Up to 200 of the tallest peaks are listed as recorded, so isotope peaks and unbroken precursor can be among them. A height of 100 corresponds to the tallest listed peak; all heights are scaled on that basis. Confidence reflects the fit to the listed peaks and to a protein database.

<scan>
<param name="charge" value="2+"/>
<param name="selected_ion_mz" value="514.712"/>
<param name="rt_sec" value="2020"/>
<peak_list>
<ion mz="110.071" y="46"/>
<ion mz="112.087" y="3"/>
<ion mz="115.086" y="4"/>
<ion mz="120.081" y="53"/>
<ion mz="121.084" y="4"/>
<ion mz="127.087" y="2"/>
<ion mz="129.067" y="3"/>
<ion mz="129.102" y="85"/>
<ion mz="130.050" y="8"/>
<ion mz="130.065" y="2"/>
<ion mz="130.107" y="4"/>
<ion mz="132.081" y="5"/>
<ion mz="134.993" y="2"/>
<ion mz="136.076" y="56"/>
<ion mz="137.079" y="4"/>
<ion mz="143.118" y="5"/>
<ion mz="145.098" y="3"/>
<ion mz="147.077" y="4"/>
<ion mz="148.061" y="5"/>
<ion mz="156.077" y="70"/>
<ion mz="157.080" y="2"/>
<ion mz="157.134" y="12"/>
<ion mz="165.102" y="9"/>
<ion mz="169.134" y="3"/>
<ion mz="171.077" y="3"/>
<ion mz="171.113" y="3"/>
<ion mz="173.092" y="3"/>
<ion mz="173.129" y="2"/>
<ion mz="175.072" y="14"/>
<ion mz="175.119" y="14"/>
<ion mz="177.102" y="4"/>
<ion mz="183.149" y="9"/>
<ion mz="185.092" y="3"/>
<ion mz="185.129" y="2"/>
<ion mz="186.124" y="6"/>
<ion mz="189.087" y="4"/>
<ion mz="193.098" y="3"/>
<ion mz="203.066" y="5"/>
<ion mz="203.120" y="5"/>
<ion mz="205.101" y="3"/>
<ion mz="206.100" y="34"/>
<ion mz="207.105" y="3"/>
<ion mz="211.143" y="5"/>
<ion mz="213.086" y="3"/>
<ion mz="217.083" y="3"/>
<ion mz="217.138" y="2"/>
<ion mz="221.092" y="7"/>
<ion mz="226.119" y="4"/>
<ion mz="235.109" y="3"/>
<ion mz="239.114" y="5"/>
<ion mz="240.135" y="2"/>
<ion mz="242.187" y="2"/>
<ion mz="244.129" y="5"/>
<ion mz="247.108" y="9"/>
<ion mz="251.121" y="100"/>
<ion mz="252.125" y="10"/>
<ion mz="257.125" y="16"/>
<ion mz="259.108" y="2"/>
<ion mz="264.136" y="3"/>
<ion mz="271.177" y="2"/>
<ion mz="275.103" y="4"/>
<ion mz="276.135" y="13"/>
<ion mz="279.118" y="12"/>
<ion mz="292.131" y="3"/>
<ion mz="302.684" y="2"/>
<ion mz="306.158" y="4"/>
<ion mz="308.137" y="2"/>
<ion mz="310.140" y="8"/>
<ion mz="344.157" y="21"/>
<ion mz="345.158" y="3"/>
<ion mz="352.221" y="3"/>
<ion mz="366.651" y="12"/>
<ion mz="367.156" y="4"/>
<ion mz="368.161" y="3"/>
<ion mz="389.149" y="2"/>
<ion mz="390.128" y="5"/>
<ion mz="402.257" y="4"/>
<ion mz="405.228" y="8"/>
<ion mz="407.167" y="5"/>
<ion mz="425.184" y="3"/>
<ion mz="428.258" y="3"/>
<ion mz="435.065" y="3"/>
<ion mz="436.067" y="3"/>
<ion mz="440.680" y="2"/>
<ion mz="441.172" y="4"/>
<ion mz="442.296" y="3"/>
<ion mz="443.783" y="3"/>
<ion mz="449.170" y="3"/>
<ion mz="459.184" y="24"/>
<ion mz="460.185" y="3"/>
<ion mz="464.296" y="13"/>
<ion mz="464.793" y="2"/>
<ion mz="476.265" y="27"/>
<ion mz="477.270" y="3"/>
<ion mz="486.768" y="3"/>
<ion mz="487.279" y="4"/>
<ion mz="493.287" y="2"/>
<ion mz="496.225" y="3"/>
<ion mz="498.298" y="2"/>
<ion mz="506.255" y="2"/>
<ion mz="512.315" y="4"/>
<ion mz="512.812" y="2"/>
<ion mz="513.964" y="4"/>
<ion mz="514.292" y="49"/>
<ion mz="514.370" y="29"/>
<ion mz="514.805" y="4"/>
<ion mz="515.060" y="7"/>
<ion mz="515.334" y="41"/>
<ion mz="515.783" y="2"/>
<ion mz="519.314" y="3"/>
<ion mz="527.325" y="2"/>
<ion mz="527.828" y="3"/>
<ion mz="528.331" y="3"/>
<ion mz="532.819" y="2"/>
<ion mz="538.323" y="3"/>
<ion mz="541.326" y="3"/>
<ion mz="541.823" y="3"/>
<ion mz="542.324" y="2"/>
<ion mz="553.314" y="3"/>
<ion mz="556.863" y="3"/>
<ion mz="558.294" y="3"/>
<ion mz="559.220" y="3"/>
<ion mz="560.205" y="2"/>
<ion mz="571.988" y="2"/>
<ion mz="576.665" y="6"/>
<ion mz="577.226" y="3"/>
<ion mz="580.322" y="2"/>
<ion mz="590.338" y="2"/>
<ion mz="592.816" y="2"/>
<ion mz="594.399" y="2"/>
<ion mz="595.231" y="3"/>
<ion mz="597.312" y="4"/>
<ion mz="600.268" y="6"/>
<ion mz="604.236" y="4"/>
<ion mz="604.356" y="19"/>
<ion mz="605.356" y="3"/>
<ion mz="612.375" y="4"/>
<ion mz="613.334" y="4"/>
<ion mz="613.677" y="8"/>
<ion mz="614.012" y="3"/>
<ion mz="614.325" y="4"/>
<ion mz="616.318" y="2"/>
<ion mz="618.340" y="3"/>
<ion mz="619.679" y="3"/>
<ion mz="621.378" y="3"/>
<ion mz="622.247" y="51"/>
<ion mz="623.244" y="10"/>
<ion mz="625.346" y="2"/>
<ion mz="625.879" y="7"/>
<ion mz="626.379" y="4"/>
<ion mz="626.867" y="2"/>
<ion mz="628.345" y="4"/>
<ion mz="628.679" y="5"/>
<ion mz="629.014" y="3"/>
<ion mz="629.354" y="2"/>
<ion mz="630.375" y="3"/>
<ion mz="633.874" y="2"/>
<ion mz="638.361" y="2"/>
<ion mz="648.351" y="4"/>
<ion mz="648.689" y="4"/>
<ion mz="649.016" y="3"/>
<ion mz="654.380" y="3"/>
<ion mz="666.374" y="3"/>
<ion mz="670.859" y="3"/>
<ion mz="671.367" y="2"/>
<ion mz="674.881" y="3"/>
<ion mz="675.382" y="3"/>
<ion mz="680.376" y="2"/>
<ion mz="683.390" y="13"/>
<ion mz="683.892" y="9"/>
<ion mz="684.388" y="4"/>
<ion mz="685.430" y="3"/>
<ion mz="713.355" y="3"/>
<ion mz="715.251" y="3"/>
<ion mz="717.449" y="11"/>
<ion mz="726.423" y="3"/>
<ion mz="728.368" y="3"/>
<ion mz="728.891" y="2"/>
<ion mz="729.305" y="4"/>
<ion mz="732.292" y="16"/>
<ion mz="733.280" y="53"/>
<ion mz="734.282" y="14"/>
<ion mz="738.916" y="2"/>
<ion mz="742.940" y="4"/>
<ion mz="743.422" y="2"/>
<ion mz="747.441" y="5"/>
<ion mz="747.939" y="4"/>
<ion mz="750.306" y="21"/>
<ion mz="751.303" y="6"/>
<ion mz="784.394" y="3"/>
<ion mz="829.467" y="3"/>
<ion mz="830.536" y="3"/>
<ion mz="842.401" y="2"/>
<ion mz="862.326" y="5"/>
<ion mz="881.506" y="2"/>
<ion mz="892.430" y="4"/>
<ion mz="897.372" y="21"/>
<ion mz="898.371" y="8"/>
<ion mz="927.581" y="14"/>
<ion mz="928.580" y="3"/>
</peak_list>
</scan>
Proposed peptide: MFQYDSTH
Reliability: firm
Lower-ranked matches: n/a
Mods: none; Molecular formula: C45H61N11O15S; Bonds covered: 7 of 7; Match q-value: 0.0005; Protein: Glyceraldehyde-3-phosphate dehydrogenase (GAPDH, P04406); Species: Homo sapiens; Order not fixed by the main ion series: none
Annotation:
mz,ion
110.07,immonium H
120.08,immonium F
121.08,immonium F M+1
136.08,immonium Y
137.08,immonium Y M+1
156.08,y1+
157.08,y1+ M+1
171.08,ST-H2O internal
189.09,ST internal
221.09,y4-H2O++
239.11,y2-H2O+
251.12,a2+
252.13,a2+ M+1
257.13,y2+
264.14,QY-CO internal
276.14,FQ internal
279.12,b2+
292.13,QY internal
344.16,y3+
345.16,y3+ M+1
366.65,y6-H2O++
367.16,y6-H2O++ M+1
440.68,y7-NH3++
441.17,y4-H2O+
459.18,y4+
460.19,y4+ M+1
604.24,y5-H2O+
622.25,y5+
623.24,y5+ M+1
732.29,y6-H2O+
733.28,y6-NH3+
734.28,y6-NH3+ M+1
750.31,y6+
751.30,y6+ M+1
897.37,y7+
898.37,y7+ M+1
Another precursor seems to contribute: DSEDKDKEGKPLLKAVMR [z=4] - y1+ 175.12, b2+ 203.07, y2+ 306.16, y3+ 405.23, y4+ 476.27, y5+ 604.36, y6+ 717.45, y8+ 927.58

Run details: The study covers Escherichia coli and Homo sapiens. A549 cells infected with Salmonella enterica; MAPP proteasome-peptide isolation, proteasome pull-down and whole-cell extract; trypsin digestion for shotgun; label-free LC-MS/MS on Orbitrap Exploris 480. Sample conditions: strain: A549; material: cells. The peptides were analyzed without enzymatic digestion. MS2 spectra: HCD, acquired on Orbitrap Exploris 480.